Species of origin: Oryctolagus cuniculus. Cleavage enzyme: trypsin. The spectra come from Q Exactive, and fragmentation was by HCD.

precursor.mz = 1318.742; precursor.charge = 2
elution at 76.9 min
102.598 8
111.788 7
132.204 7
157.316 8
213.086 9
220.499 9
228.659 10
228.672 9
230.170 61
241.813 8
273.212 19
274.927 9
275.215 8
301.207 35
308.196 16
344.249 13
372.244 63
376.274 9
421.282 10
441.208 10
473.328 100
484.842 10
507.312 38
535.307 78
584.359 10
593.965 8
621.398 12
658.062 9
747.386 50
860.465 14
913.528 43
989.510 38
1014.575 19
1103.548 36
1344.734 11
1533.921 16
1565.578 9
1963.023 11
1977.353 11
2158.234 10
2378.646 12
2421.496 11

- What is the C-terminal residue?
  Lysine (K).

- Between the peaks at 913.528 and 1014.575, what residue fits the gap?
  Observed difference: 101.047. Matching residue: threonine (T). Residue mass: 101.048.

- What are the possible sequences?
  (+229.16)-AAYPDLENPPLLVTPSQQPK(+229.16)
Estimated confidence: confident

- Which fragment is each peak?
  213.09	int(PD)
230.17	whole tag
273.21	a1
301.21	b1
308.20	int(PPL)
344.25	a2
372.24	b2
376.27	y1
421.28	int(PPLL)
441.21	int(PSQQ)
473.33	y2
507.31	a3
535.31	b3
584.36	y3-NH3
621.40	int(PPLLVT)
747.39	b5
860.47	b6
913.53	y6
989.51	b7
1014.58	y7
1103.55	b8
1533.92	y12

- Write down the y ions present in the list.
  y1, y2, y6, y7 and y12.

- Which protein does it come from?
  Arginine--tRNA ligase, cytoplasmic (RARS1, G1TA11), residues 90 to 109.

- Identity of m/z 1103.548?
  m/z 1103.548: b8, the first 8 residues (AAYPDLEN), charge 1+.

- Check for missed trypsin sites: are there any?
  None were missed.